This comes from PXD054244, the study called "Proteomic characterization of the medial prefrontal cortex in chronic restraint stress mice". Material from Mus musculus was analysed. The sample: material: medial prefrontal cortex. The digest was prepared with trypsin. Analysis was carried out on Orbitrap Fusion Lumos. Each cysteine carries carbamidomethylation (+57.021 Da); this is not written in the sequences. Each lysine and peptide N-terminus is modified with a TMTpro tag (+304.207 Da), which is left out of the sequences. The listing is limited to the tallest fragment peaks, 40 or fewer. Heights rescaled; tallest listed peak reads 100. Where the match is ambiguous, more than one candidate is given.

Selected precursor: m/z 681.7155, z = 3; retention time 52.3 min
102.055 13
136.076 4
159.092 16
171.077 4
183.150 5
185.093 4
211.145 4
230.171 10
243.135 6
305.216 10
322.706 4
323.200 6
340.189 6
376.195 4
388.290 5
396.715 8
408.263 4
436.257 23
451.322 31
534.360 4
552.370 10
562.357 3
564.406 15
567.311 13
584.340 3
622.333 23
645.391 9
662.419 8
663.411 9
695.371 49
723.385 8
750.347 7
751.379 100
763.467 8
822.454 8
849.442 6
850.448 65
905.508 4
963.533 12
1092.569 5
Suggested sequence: FDQPLEASTWLK - fairly high, 90%
Modified residues: only the fixed ones | Chemical formula: C83[13C]14H149N17[15N]4O26 | Monoisotopic mass: 2042.1334 Da | Matched intensity: 29% | Bond coverage: 5 of 11 | Source protein: Small ribosomal subunit protein mS29 (Dap3, Q9ER88) | Location: 171-182 | Organism: Mus musculus | Neutral mass: 2042.125 Da | Order not fixed by the main ion series: F1-D2, P4-L5, E6-W10
Ions assigned:
| m/z | ion |
|---|---|
| 451.322 | y(1) +K |
| 564.406 | y(2) +L |
| 567.311 | b(2) +FD |
| 695.371 | b(3) +Q |
| 905.508 | b(5) +PL |
| 340.189 | int. PLE |
| 102.055 | imm(E) |
| 159.092 | imm(W) |
| 305.216 | cleaved tag |